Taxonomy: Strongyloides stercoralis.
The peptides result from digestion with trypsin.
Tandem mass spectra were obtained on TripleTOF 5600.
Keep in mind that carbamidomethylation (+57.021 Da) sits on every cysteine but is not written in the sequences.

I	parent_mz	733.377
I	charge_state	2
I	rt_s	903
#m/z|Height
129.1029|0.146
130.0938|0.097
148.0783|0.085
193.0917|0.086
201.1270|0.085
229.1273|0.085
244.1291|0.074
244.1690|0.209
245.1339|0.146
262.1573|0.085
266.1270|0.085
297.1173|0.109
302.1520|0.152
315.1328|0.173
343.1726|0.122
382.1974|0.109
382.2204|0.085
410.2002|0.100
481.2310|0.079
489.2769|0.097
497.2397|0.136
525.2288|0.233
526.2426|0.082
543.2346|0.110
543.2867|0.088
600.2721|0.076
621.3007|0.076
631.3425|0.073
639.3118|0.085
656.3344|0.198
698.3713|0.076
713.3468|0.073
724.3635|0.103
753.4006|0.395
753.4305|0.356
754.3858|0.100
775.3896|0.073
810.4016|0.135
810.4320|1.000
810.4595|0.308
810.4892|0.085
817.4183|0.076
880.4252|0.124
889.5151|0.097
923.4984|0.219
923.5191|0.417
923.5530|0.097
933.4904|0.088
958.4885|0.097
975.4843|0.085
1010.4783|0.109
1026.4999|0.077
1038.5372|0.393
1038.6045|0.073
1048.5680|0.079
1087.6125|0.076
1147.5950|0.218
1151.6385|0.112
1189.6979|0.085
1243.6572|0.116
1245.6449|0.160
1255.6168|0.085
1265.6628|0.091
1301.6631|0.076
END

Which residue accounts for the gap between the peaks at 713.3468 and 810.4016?
Spacing 97.0548 -> proline (P), residue mass 97.0528.

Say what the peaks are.
y7: 810.4320
y8: 923.5191
y6: 753.4006
y9: 1038.5372
b5-H2O: 525.2288
b11-NH3: 1147.5950
b6: 656.3344
b3: 315.1328
y2: 302.1520
b8: 810.4016
b12-H2O: 1243.6572
y10: 1151.6385
b5: 543.2346
b3-H2O: 297.1173
precursor-H2O 2+: 724.3635
b4-H2O: 410.2002
y11: 1265.6628
b6-NH3: 639.3118
b12 2+: 631.3425
b7: 713.3468

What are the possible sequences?
EANLDIGPPTRPW
How sure: near certain

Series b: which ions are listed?
b3, b5, b6, b7, b8 and b12.

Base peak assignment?
The ion y7 accounts for m/z 810.4320: the last 7 residues (GPPTRPW), charge 1+.

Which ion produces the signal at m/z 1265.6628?
At m/z 1265.6628: y11, corresponding to the last 11 residues (NLDIGPPTRPW), charge 1+.

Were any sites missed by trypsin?
No missed cleavages.